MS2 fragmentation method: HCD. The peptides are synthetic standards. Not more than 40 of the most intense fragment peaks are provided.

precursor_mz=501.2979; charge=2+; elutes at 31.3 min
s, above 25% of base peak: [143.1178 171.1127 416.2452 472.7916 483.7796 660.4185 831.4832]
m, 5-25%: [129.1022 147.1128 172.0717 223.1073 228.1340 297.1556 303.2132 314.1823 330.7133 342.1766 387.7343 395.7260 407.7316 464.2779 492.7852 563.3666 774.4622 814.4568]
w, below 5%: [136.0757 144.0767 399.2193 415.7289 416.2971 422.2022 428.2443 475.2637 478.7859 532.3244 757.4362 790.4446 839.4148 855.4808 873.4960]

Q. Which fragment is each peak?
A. 147.1128 (y1 +K), 303.2132 (y2 +R), 416.2971 (y3 +L), 563.3666 (y4 +F), 660.4185 (y5 +P), 330.7133 (y5^2), 774.4622 (y6 +N), 387.7343 (y6^2), 831.4832 (y7 +G), 416.2452 (y7^2), 472.7916 (y8^2 +L), 171.1127 (b2 +GL), 228.1340 (b3 +G), 342.1766 (b4 +N), 855.4808 (b8), 428.2443 (b8^2), 129.1022 (y1-H2O), 757.4362 (y6-NH3), 814.4568 (y7-NH3), 407.7316 (y7-NH3^2), 464.2779 (y8-NH3^2), 422.2022 (b5-NH3), 143.1178 (a2), 314.1823 (a4), 492.7852 (prec-NH3^2), 144.0767 (int(GN-CO)), 172.0717 (int(GN))

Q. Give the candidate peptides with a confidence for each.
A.
1. GLGNPFLRK, probability 99%

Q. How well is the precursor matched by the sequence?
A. The calculated m/z is 501.2982, so the error is -0.6 ppm.

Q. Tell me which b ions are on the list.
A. b2, b3, b4 and b8.

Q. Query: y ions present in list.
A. y1, y2, y3, y4, y5, y6, y7 and y8.